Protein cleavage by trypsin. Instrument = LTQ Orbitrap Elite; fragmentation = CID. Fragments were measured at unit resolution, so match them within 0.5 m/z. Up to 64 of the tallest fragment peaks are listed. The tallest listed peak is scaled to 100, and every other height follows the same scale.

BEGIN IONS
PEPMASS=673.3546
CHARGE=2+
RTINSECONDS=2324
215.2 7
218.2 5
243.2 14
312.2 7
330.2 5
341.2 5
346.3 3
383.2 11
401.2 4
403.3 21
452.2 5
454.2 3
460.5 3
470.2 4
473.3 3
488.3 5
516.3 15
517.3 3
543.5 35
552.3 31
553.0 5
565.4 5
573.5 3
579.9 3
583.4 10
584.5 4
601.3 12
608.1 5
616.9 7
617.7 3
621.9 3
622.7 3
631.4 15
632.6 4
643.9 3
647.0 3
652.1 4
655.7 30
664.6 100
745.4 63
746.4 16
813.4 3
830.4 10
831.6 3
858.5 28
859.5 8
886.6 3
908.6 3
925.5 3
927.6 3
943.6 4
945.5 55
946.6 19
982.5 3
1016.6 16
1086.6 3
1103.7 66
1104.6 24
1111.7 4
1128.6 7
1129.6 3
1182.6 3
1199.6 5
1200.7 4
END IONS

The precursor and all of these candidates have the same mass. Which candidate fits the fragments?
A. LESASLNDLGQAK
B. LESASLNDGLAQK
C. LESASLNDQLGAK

A

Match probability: 0.99
Fragment assignments: 218.2 y2 +AK; 346.3 y3 +Q; 403.3 y4 +G; 516.3 y5 +L; 631.4 y6 +D; 745.4 y7 +N; 858.5 y8 +L; 945.5 y9 +S; 473.3 y9++; 1016.6 y10 +A; 1103.7 y11 +S; 552.3 y11++; 616.9 y12++ +E; 243.2 b2 +LE; 330.2 b3 +S; 401.2 b4 +A; 488.3 b5 +S; 601.3 b6 +L; 830.4 b8 +ND; 943.6 b9 +L; 1128.6 b11 +GQ; 1199.6 b12 +A; 1086.6 y11-NH3; 543.5 y11-H2O++; 312.2 b3-H2O; 383.2 b4-H2O; 470.2 b5-H2O; 583.4 b6-H2O; 813.4 b8-NH3; 925.5 b9-H2O; 982.5 b10-H2O; 1182.6 b12-NH3; 215.2 a2; 664.6 precursor-H2O++; 517.3 y5 isotope; 584.5 b6-H2O isotope; 632.6 y6 isotope; 746.4 y7 isotope; 831.6 b8 isotope; 859.5 y8 isotope; 946.6 y9 isotope; 1104.6 y11 isotope; 1129.6 b11 isotope; 1200.7 b12 isotope